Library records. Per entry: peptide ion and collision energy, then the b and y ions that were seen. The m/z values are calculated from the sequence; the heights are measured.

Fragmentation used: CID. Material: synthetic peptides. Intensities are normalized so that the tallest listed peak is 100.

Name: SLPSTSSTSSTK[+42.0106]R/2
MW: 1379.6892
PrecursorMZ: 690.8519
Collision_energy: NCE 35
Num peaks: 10
446.27 1 y3
533.30 2 y4
573.29 6 b6
590.79 100 y11^2
620.34 3 y5
721.38 2 y6
808.42 3 y7
895.45 3 y8
996.50 1 y9
1180.58 4 y11

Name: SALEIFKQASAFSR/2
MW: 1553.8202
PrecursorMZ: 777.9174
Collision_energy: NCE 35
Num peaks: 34
262.15 3 y2
272.16 5 b3
383.70 2 y7^2
401.20 17 b4
409.22 6 y3
447.74 3 y8^2
459.26 1 b8^2
480.26 10 y4
514.29 12 b5
521.28 6 y9^2
538.29 1 b10^2
567.29 27 y5
573.81 1 b11^2
577.82 16 y10^2
638.33 39 y6
642.34 18 y11^2
647.35 7 b12^2
661.36 12 b6
690.86 7 b13^2
698.88 33 y12^2
734.40 9 y13^2
766.38 49 y7
789.45 2 b7
894.48 63 y8
917.51 17 b8
988.55 12 b9
1041.55 100 y9
1075.58 6 b10
1146.62 4 b11
1154.63 30 y10
1283.67 9 y11
1293.68 4 b12
1380.72 2 b13
1396.76 1 y12

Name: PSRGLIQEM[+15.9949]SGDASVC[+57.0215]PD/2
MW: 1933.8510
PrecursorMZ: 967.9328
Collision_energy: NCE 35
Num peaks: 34
341.19 3 b3
391.13 31 y3
398.21 1 b4
490.20 1 y4
511.30 4 b5
514.76 1 b9^2
558.28 1 b10^2
577.23 3 y5
624.38 23 b6
648.27 9 y6
679.82 5 b13^2
723.34 7 b14^2
752.44 15 b7
772.87 10 b15^2
820.31 5 y8
852.89 100 b16^2
875.89 20 y16^2
881.48 13 b8
901.41 20 b17^2
907.35 7 y9
919.41 7 y17^2
1028.52 12 b9
1054.38 6 y10
1115.55 7 b10
1172.57 4 b11
1183.42 5 y11
1287.60 21 b12
1311.48 11 y12
1358.64 16 b13
1424.57 4 y13
1445.67 8 b14
1544.74 58 b15
1594.67 1 y15
1704.77 18 b16

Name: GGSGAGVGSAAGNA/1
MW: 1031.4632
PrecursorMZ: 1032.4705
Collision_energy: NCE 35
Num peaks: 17
332.16 4 y4
403.19 4 y5
486.23 10 b7
490.23 14 y6
543.25 4 b8
547.25 63 y7
630.28 8 b9
646.32 24 y8
701.32 24 b10
703.34 82 y9
772.36 47 b11
774.37 22 y10
829.38 39 b12
831.40 27 y11
918.43 39 y12
943.42 100 b13
975.45 6 y13

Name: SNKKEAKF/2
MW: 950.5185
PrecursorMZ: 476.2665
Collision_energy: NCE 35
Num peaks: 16
166.09 2 y1
202.08 4 b2
294.18 4 y2
311.68 1 y5^2
329.68 2 b6^2
330.18 2 b3
365.22 8 y3
375.73 8 y6^2
393.73 100 b7^2
432.75 5 y7^2
458.27 42 b4
494.26 7 y4
587.31 6 b5
622.36 10 y5
658.35 3 b6
750.45 4 y6

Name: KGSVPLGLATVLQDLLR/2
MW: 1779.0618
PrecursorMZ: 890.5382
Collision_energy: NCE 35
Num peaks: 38
372.22 13 b4
401.29 11 y3
412.26 2 b9^2
514.81 1 y9^2
516.31 6 y4
568.86 2 b12^2
571.35 2 y10^2
582.36 5 b6
632.88 5 b13^2
639.38 6 b7
644.37 5 y5
656.40 2 y12^2
690.40 3 b14^2
704.93 13 y13^2
746.94 4 b15^2
752.47 7 b8
754.46 9 y14^2
757.46 19 y6
797.98 4 y15^2
803.48 4 b16^2
823.50 12 b9
826.49 5 y16^2
856.53 10 y7
924.55 3 b10
957.57 18 y8
1023.62 7 b11
1028.61 36 y9
1136.70 3 b12
1141.69 13 y10
1198.72 23 y11
1264.76 2 b13
1311.80 8 y12
1379.79 13 b14
1408.85 100 y13
1492.87 2 b15
1507.92 1 y14
1605.96 4 b16
1651.97 5 y16

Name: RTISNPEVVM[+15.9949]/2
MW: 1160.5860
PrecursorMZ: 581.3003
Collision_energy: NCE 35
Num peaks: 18
166.05 7 y1
265.12 55 y2
364.19 10 y3
371.24 4 b3
399.71 2 b7^2
449.24 17 b8^2
458.27 6 b4
493.23 1 y4
498.78 33 b9^2
572.32 100 b5
590.29 32 y5
669.37 3 b6
704.33 4 y6
791.36 4 y7
798.41 14 b7
897.48 86 b8
904.44 1 y8
996.55 76 b9

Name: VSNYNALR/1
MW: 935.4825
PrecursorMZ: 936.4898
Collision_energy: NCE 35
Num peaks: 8
359.24 29 y3
464.21 6 b4
473.28 44 y4
578.26 32 b5
636.35 58 y5
649.29 100 b6
750.39 48 y6
762.38 46 b7

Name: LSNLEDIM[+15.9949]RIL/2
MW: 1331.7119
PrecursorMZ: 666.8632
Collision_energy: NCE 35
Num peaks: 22
245.19 3 y2
315.17 4 b3
401.29 12 y3
428.25 6 b4
453.24 2 y7^2
509.78 2 y8^2
544.77 88 b9^2
548.32 14 y4
557.29 9 b5
566.81 6 y9^2
601.32 100 b10^2
610.32 20 y10^2
661.41 2 y5
672.32 2 b6
776.43 16 y6
785.40 5 b7
905.48 20 y7
932.44 4 b8
1018.56 5 y8
1088.54 12 b9
1132.60 3 y9
1201.62 3 b10

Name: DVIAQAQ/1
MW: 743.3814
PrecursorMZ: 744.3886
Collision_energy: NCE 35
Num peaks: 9
215.10 2 b2
218.11 1 y2
328.19 16 b3
346.17 8 y3
399.22 18 b4
417.21 19 y4
527.28 31 b5
530.29 16 y5
598.32 100 b6

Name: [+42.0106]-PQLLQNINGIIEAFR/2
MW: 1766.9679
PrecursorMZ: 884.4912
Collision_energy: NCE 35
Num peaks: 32
268.13 8 b2
322.19 12 y2
381.21 27 b3
393.22 24 y3
460.25 1 y8^2
494.30 27 b4
516.80 3 y9^2
522.27 73 y4
573.82 2 y10^2
622.36 8 b5
635.35 53 y5
637.85 7 y11^2
694.39 4 y12^2
736.40 17 b6
748.44 44 y6
750.93 9 y13^2
805.46 50 y7
814.96 3 y14^2
849.48 100 b7
919.50 52 y8
963.53 7 b8
1020.55 14 b9
1032.58 12 y9
1133.63 37 b10
1146.63 26 y10
1246.72 44 b11
1274.69 24 y11
1375.76 11 b12
1387.77 6 y12
1446.80 9 b13
1500.85 2 y13
1593.86 38 b14

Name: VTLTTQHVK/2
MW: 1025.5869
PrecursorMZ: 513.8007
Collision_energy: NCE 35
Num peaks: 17
147.11 2 y1
201.12 16 b2
246.18 7 y2
306.68 1 y5^2
314.21 1 b3
357.20 6 y6^2
383.24 12 y3
413.74 100 y7^2
415.26 8 b4
464.27 71 y8^2
612.35 41 y5
644.36 2 b6
713.39 75 y6
781.42 10 b7
826.48 71 y7
880.49 17 b8
927.53 7 y8

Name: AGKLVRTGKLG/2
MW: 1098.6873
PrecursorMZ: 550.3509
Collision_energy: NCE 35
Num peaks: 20
189.12 1 y2
257.16 4 b3
317.22 1 y3
370.24 17 b4
374.24 2 y4
392.25 3 b8^2
422.27 2 y8^2
456.29 67 b9^2
469.31 9 b5
475.29 5 y5
486.32 17 y9^2
512.83 100 b10^2
514.83 13 y10^2
625.41 7 b6
631.39 15 y6
726.46 2 b7
730.46 34 y7
783.48 5 b8
843.54 28 y8
911.58 8 b9

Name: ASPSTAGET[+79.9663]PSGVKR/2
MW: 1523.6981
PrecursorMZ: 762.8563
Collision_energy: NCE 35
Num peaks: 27
303.21 4 y2
402.28 2 y3
444.21 2 b5
459.30 12 y4
505.74 1 y9^2
515.25 3 b6
541.26 2 y10^2
546.34 2 y5
572.27 2 b7
591.78 10 y11^2
635.30 71 y12^2
643.39 92 y6
675.80 2 b14^2
683.82 100 y13^2
701.31 9 b8
727.34 9 y14^2
824.40 9 y7
882.32 6 b9
953.45 4 y8
1010.47 23 y9
1066.41 3 b11
1081.50 11 y10
1182.55 3 y11
1222.50 2 b13
1269.58 1 y12
1350.59 2 b14
1366.64 1 y13